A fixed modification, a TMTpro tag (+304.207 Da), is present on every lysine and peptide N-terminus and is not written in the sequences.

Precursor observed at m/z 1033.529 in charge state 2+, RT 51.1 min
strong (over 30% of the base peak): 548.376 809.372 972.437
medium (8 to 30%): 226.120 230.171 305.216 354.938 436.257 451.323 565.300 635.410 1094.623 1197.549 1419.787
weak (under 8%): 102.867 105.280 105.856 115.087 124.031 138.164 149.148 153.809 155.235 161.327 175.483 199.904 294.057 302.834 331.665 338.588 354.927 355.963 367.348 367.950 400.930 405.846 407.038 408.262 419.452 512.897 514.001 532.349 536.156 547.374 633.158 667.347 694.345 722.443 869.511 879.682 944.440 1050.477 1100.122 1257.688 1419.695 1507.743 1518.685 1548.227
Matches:
* MEEDYPQFSSPK (confident)
Modifications: only the fixed ones | Calculated mass: 2065.0323 Da | Matched intensity: 69% | Cleavages seen: 10 of 11 | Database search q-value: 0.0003 | Precursor neutral mass: 2065.043 Da
Labelled peaks:
226.120,internal PQ
305.216,cleaved tag
408.262,a1
436.257,b1
451.323,y1
548.376,y2
565.300,b2
635.410,y3
694.345,b3
722.443,y4
809.372,b4
869.511,y5
944.440,a5
972.437,b5
1094.623,y7
1197.549,b7
1257.688,y8
1518.685,b10

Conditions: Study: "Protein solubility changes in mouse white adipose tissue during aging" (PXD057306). This sample is of Mus musculus origin. Conditions of this sample: run type: fraction series; material: white adipose tissue; fraction: basic pH reverse phase fraction 19. Proteins were cut into peptides with trypsin. Fragmentation by HCD; spectra measured on Q Exactive HF.